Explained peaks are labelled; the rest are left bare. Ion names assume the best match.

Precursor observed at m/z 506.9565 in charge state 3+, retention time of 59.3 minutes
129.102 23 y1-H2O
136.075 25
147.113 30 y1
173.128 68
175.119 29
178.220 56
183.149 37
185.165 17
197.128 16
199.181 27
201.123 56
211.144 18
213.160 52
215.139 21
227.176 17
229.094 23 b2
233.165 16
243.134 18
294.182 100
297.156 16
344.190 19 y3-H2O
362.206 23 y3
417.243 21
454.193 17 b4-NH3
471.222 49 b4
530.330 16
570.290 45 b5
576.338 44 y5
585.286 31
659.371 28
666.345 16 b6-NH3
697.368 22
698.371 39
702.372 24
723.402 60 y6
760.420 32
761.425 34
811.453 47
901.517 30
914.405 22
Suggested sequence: [Carbamidomethyl]-GNLEVLLFTIQSK (70%); alternatively another sequence or form (30%)
Observed mass: 1517.848 Da

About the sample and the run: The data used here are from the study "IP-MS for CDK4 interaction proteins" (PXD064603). Biological source: Homo sapiens. Sample details: strain: HEK-293T; material: cells; genotype: Flag-CDK4 overexpression; treatment: anti-Flag immunoprecipitation; time: 48 h after transfection; extract: Flag M2-agarose pull-down, SDS-PAGE. The proteins were cleaved with trypsin. For these measurements the instrument was Orbitrap Fusion Lumos and fragmentation was done by HCD.